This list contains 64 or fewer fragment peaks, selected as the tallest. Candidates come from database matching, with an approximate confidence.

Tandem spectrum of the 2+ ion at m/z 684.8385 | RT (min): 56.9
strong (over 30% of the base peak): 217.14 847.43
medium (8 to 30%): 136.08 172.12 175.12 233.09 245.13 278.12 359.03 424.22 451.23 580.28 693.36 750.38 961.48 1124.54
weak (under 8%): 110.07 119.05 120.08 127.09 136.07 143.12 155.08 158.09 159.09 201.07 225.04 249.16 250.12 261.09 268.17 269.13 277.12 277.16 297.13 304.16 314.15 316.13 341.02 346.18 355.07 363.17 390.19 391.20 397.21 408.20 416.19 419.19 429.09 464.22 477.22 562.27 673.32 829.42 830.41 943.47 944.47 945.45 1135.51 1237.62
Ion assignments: y1 +R (175.12), y2 +E (304.16), y3 +F (451.23), y4 +E (580.28), y5 +L (693.36), y6 +G (750.38), y7 +P (847.43), y7++ (424.22), y8 +N (961.48), y9 +Y (1124.54), y10 +L (1237.62), b2 +ML (245.13), b3 +Y (408.20), y1-NH3 (158.09), y4-H2O (562.27), y7-H2O (829.42), y7-NH3 (830.41), y8-H2O (943.47), b3-H2O (390.19), a2 (217.14), PG-CO internal (127.09), PG internal (155.08), LY-CO internal (249.16), YN-CO internal (250.12), PGL internal (268.17), EF internal (277.12), LY internal (277.16), YN internal (278.12), LYN internal (391.20), PGLE internal (397.21), PGLEFE internal (673.32), imm(F) (120.08), imm(Y) (136.08)
First choice: MLYNPGLEFER 99%
Molecular formula: C62H93N15O18S
Monoisotopic mass: 1367.6544 Da
Matched intensity: 82%
Source protein: Kinesin-like protein KIF16B (KIF16B, Q96L93)
Location: 590-600

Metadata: The specimen is from Homo sapiens. Fragmentation: HCD.